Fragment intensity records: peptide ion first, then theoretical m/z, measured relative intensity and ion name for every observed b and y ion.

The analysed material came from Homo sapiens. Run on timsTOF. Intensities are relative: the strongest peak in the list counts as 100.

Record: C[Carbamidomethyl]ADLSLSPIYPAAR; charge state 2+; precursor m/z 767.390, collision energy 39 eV
246.156 (19) "y2"
347.102 (56) "b3"
414.246 (24) "y4"
460.186 (44) "b4"
547.218 (24) "b5"
577.309 (15) "y5"
660.302 (31) "b6"
690.393 (16) "y6"
747.334 (19) "b7"
787.446 (100) "y7"
844.387 (20) "b8"
874.478 (32) "y8"
957.471 (19) "b9"
987.562 (26) "y9"
1074.594 (21) "y10"
1187.678 (22) "y11"
1302.705 (4) "y12"
1373.742 (4) "y13"

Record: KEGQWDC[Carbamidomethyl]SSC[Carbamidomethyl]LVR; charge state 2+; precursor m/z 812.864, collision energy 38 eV
629.304 (63) "b5"
634.334 (45) "y5"
721.366 (11) "y6"
881.397 (100) "y7"
991.394 (93) "b8"
996.424 (25) "y8"
1182.503 (20) "y9"
1496.626 (22) "y12"

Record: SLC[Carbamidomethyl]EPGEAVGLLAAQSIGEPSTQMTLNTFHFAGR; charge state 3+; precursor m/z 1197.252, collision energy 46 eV
303.178 (86) "y3"
490.197 (90) "b4"
587.249 (35) "b5"
734.373 (100) "y6"
1163.596 (45) "y10"
1550.780 (70) "y30++"

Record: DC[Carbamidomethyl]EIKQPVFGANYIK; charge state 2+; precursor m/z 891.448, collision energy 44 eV
260.197 (61) "y2"
405.107 (60) "b3"
423.260 (37) "y3"
518.192 (35) "b4"
537.303 (61) "y4"
646.286 (63) "b5"
665.362 (43) "y6"
774.345 (100) "b6"
812.430 (84) "y7"
911.499 (40) "y8"
970.466 (33) "b8"
1008.551 (43) "y9"
1136.610 (58) "y10"
1174.556 (26) "b10"
1264.705 (7) "y11"

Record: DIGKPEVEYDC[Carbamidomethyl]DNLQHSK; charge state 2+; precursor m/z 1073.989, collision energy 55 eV
414.235 (65) "b4"
499.262 (62) "y4"
640.330 (94) "b6"
726.389 (100) "y6"
739.398 (59) "b7"
868.441 (27) "b8"
1116.474 (22) "y9"
1146.531 (81) "b10"
1408.580 (49) "y11"
1421.589 (73) "b12"

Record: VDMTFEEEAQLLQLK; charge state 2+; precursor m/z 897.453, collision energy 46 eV
215.103 (76) "b2"
260.197 (100) "y2"
346.143 (41) "b3"
388.255 (77) "y3"
447.191 (43) "b4"
501.340 (97) "y4"
594.259 (19) "b5"
614.424 (59) "y5"
723.302 (58) "b6"
742.482 (50) "y6"
813.519 (42) "y7"
852.344 (66) "b7"
942.562 (82) "y8"
1052.424 (32) "b9"
1071.604 (63) "y9"
1180.483 (39) "b10"
1200.647 (30) "y10"
1347.715 (52) "y11"
1448.763 (19) "y12"

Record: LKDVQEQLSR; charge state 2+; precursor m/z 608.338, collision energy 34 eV
242.186 (28) "b2"
357.213 (52) "b3"
456.282 (33) "b4"
503.294 (31) "y4"
584.340 (44) "b5"
632.336 (100) "y5"
713.383 (56) "b6"
760.395 (48) "y6"
841.441 (24) "b7"
859.463 (77) "y7"
974.490 (70) "y8"
1102.585 (13) "y9"

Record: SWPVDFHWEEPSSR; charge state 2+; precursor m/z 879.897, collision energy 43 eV
274.119 (65) "b2"
446.236 (59) "y4"
575.278 (50) "y5"
585.267 (72) "b5"
732.335 (9) "b6"
869.394 (31) "b7"
890.400 (31) "y7"
1027.459 (37) "y8"
1289.555 (27) "y10"
1410.611 (100) "b11"
1485.676 (71) "y12"

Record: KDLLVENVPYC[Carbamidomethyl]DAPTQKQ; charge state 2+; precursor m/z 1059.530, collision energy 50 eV
357.213 (81) "b3"
470.297 (82) "b4"
569.366 (16) "b5"
601.330 (44) "y5"
672.367 (93) "y6"
698.408 (43) "b6"
787.394 (71) "y7"
812.451 (66) "b7"
911.520 (75) "b8"
1008.572 (75) "b9"
1207.541 (29) "y10"
1420.653 (100) "y12"
1549.695 (13) "y13"
1648.764 (31) "y14"

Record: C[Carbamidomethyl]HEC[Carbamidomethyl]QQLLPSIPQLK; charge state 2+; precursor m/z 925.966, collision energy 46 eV
388.255 (65) "y3"
427.139 (100) "b3"
485.308 (87) "y4"
587.170 (44) "b4"
782.477 (32) "y7"
956.371 (100) "b7"